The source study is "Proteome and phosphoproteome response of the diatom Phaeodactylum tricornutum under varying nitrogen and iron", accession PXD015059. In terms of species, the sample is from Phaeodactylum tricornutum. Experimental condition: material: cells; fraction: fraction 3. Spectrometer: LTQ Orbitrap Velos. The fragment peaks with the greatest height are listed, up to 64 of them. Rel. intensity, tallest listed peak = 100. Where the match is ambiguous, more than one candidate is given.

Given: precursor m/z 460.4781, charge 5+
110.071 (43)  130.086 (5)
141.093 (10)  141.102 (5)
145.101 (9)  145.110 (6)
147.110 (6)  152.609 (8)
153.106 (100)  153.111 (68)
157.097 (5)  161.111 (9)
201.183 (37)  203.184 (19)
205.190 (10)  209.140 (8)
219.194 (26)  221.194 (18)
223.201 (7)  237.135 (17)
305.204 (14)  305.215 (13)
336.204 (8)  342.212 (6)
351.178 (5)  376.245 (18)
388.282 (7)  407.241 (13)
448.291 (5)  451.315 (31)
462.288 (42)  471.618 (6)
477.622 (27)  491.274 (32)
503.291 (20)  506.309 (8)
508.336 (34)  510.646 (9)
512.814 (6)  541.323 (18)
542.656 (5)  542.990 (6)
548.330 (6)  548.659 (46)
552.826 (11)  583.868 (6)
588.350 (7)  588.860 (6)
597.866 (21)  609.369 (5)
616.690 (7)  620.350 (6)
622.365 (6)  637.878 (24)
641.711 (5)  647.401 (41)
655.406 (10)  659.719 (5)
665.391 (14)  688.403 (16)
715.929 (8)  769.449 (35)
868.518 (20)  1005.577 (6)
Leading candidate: (itraq8)-ADK(itraq8)TGIVHVNFGK(itraq8) (0.99)
Modified residues: an iTRAQ 8-plex tag on the N-terminus, an iTRAQ 8-plex tag on K3 and an iTRAQ 8-plex tag on K13 | Molecular formula: C83[13C]21H172N27[15N]3O27 | Precursor error: -3.6 ppm | Explained intensity: 58% | Observed mass: 2297.354 Da | Residues the ladder does not order: none
Ion assignments:
110.071 (43)[immonium H]  130.086 (5)[?]
141.093 (10)[?]  141.102 (5)[?]
145.101 (9)[?]  145.110 (6)[?]
147.110 (6)[?]  152.609 (8)[?]
153.106 (100)[?]  153.111 (68)[?]
157.097 (5)[?]  161.111 (9)[?]
201.183 (37)[?]  203.184 (19)[?]
205.190 (10)[?]  209.140 (8)[int. VH-CO]
219.194 (26)[?]  221.194 (18)[?]
223.201 (7)[?]  237.135 (17)[int. VH]
305.204 (14)[?]  305.215 (13)[intact tag]
336.204 (8)[int. VHV]  342.212 (6)[?]
351.178 (5)[int. HVN]  376.245 (18)[b1]
388.282 (7)[?]  407.241 (13)[int. GIVH]
448.291 (5)[?]  451.315 (31)[y1]
462.288 (42)[b3^2]  471.618 (6)[?]
477.622 (27)[b8^3]  491.274 (32)[b2]
503.291 (20)[y6^2]  506.309 (8)[?]
508.336 (34)[y2]  510.646 (9)[b9^3]
512.814 (6)[b4^2]  541.323 (18)[b5^2]
542.656 (5)[?]  542.990 (6)[?]
548.330 (6)[int. DK(itraq8)]  548.659 (46)[b10^3]
552.826 (11)[y7^2]  583.868 (6)[?]
588.350 (7)[?]  588.860 (6)[b6-H2O^2]
597.866 (21)[b6^2]  609.369 (5)[y8^2]
616.690 (7)[b12^3]  620.350 (6)[?]
622.365 (6)[?]  637.878 (24)[y9^2]
641.711 (5)[y12^3]  647.401 (41)[b7^2]
655.406 (10)[y3]  659.719 (5)[?]
665.391 (14)[?]  688.403 (16)[y10^2]
715.929 (8)[b8^2]  769.449 (35)[y4]
868.518 (20)[y5]  1005.577 (6)[y6]